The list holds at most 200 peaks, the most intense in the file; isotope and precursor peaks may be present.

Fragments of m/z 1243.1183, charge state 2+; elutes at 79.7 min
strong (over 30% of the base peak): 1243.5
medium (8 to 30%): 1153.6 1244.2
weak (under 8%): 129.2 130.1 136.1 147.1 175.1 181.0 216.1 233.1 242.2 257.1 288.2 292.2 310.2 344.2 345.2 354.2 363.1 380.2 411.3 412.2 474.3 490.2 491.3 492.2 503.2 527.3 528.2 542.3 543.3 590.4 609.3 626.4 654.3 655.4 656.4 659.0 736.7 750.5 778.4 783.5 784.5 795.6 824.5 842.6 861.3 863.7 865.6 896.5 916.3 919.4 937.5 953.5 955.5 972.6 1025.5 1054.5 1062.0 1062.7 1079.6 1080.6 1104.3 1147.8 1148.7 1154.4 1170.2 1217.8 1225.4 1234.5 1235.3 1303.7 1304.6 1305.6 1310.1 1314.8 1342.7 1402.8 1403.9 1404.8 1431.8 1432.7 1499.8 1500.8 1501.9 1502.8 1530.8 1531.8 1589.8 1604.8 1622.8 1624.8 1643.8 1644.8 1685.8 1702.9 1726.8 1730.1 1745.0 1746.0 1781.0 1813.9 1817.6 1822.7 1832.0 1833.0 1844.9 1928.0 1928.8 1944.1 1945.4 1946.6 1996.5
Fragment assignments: 129.2 (y1-H2O) | 136.1 (imm(Y)) | 147.1 (y1) | 292.2 (y2-H2O) | 310.2 (y2) | 345.2 (b3-H2O) | 363.1 (b3) | 411.3 (y3) | 412.2 (y3 iso1) | 474.3 (b4-NH3) | 491.3 (b4) | 492.2 (b4 iso1) | 542.3 (y4) | 543.3 (y4 iso1) | 626.4 (a5) | 654.3 (b5) | 655.4 (y5) | 656.4 (y5 iso1) | 783.5 (y6) | 784.5 (y6 iso1) | 795.6 (b13^2) | 824.5 (b7-H2O) | 896.5 (y7) | 937.5 (b8-H2O) | 955.5 (b8) | 972.6 (b16^2) | 1025.5 (y8) | 1054.5 (b9) | 1062.0 (y17^2) | 1234.5 (prec-H2O^2) | 1303.7 (y10) | 1304.6 (y10 iso1) | 1431.8 (y11) | 1432.7 (y11 iso1) | 1530.8 (y12) | 1531.8 (y12 iso1) | 1589.8 (b13) | 1685.8 (b14-NH3) | 1702.9 (b14) | 1832.0 (y15) | 1833.0 (y15 iso1) | 1944.1 (b16)
ID: FSQQYSTIVKDYELQLMTYK (prob. 99%)
Modifications: none
Formula: C114H173N25O35S
Calculated mass: 2484.2247 Da
Mass error: -1.1 ppm
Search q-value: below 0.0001
Source protein: Microtubule-actin cross-linking factor 1, isoforms 1/2/3/4 (Macf1, Q9QXZ0)
Location: 1339-1358
Order not fixed by the main ion series: F1-Q3, S6-I8, D11-Y12

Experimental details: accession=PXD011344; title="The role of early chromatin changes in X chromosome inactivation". The sample was prepared from Mus musculus. Recorded for this sample: strain: TX1072 female embryonic stem cell line or derived clone; material: embryonic stem cell nuclear extract; extract: anti-FLAG immunoprecipitation, on-bead digest. Proteins were subjected to digestion with trypsin. Mass spectrometer Orbitrap Fusion, fragmentation HCD. Fragments were measured at unit resolution, so match them within 0.5 m/z.